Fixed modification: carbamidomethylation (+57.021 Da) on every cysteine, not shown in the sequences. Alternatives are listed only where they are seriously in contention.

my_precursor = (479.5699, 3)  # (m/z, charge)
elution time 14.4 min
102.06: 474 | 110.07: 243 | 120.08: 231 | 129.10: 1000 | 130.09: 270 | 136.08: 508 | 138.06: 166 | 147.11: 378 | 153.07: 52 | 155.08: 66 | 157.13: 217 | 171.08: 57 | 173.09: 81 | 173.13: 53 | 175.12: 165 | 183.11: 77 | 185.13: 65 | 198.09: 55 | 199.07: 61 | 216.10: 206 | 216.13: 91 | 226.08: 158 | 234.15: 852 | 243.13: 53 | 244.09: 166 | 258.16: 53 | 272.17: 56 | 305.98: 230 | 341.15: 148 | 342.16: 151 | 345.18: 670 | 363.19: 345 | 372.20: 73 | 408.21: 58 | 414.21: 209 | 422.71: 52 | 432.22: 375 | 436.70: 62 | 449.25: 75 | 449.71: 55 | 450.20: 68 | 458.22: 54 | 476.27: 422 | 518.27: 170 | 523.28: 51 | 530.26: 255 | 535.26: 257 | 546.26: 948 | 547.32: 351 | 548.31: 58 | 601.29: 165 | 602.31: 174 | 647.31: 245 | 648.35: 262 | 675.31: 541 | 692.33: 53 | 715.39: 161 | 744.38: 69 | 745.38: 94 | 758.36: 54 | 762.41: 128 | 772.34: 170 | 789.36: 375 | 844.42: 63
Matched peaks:
147.11: y1 +K
234.15: y2 +S
363.19: y3 +E
476.27: y4 +I
258.16: b2 +RT
432.22: b4 +SS
546.26: b5 +N
675.31: b6 +E
129.10: y1-H2O
130.09: y1-NH3
216.13: y2-H2O
345.18: y3-H2O
173.09: y3-H2O++
744.38: y7-H2O
745.38: y7-NH3
414.21: b4-H2O
436.70: b8-H2O++
518.27: a5
647.31: a6
157.13: int. AI-CO
185.13: int. AI
198.09: int. NT-H2O
216.10: int. NT
226.08: int. NE-H2O
243.13: int. IE
244.09: int. NE
102.06: imm(E)
Peptide: RTSSNENTAIESK
Estimated confidence: confident, 99%
Other possibilities: -
Modified residues: none | Elemental formula: C56H97N19O25 | Precursor mass error: -1.7 ppm | Intensity explained: 61% | Observed mass: 1435.688 Da | Stretches of unproven order: R1-T2, N7-A9

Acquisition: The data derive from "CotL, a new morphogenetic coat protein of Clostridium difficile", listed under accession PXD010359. Sample from Clostridioides difficile 630. Sample details: strain: 630; material: spores; extract: total spore proteins, urea 8 M. Protease for the digest: trypsin. Instrument = Q Exactive HF; fragmentation = HCD.